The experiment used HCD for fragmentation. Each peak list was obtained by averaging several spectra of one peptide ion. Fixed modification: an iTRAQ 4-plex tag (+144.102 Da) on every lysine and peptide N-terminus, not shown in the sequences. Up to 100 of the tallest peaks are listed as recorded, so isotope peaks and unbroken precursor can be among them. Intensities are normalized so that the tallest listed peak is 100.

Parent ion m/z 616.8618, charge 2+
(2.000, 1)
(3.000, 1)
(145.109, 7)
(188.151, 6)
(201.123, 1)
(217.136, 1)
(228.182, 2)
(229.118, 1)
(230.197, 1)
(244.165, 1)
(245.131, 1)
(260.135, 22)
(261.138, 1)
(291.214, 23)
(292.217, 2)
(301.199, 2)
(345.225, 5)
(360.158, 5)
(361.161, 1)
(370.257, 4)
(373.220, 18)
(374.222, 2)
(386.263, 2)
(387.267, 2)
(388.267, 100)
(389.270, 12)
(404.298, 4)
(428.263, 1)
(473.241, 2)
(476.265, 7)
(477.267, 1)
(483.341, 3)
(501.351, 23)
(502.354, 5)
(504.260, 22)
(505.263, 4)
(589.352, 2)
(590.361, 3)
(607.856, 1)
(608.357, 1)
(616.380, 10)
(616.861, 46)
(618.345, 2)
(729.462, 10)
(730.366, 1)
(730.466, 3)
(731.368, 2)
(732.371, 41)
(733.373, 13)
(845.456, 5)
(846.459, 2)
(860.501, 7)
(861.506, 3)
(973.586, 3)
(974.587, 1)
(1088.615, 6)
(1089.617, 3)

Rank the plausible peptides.
DIMLDIPK [99%]

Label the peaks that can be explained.
cleaved tag = 145.109, internal LD-CO = 201.123, internal IM-CO = 217.136, internal LD = 229.118, internal IM = 245.131, b1 = 260.135, b1 isotope = 261.138, y1 = 291.214, y1 isotope = 292.217, a2 = 345.225, internal MLD = 360.158, internal MLD isotope = 361.161, y2-H2O = 370.257, b2 = 373.220, b2 isotope = 374.222, y2 = 388.267, y2 isotope = 389.270, internal IMLD = 473.241, a3 = 476.265, a3 isotope = 477.267, y3-H2O = 483.341, y3 = 501.351, y3 isotope = 502.354, b3 = 504.260, b3 isotope = 505.263, precursor-H2O++ = 607.856, precursor-H2O++ isotope = 608.357, precursor++ = 616.861, y5 = 729.462, y5 isotope = 730.466, b5 = 732.371, b5 isotope = 733.373, b6 = 845.456, b6 isotope = 846.459, y6 = 860.501, y6 isotope = 861.506, y7 = 973.586, y7 isotope = 974.587